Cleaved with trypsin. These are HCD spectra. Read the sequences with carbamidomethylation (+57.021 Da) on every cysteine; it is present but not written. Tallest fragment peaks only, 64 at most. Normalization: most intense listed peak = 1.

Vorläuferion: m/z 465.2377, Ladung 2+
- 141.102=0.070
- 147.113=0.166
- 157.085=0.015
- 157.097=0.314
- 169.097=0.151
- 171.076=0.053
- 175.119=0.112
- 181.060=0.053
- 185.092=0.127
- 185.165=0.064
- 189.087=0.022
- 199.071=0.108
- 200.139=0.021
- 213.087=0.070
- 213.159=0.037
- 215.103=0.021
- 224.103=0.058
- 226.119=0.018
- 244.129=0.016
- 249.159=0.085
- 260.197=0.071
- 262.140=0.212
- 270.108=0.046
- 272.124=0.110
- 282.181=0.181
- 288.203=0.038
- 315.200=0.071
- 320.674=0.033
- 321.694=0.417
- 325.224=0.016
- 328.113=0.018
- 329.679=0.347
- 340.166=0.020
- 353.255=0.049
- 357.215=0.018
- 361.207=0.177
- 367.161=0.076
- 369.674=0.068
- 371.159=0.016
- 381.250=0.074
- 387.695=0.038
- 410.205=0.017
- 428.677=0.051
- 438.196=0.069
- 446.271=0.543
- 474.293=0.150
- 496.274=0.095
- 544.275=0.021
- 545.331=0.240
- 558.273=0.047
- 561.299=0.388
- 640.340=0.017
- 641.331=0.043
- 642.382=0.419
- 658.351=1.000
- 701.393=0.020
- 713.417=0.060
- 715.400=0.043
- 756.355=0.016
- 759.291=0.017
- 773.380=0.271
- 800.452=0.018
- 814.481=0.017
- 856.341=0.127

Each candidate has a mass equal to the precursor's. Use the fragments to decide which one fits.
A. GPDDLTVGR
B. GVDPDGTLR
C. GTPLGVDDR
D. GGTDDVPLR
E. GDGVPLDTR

Answer: B (GVDPDGTLR).

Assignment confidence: 99%
Fragment assignments: y6+ (658.351) | y4+ (446.271) | y5+ (561.299) | y6++ (329.679) | b2+ (157.097) | y7+ (773.380) | int. DP-CO (185.092) | y1+ (175.119) | b3+ (272.124) | int. DP (213.087) | int. PDG (270.108) | y6-NH3+ (641.331) | y2+ (288.203) | y6-H2O++ (320.674) | int. VD (215.103) | y5-NH3+ (544.275) | int. DPD (328.113) | y6-H2O+ (640.340) | int. PDGT (371.159) | a3+ (244.129) | y7-NH3+ (756.355)
Probably mixed in: ESAPALVDK [z=2] - y1+ (147.113) | y2+ (262.140) | y3+ (361.207) | y4+ (474.293) | y5+ (545.331) | y6+ (642.382) | y7+ (713.417) | y8+ (800.452)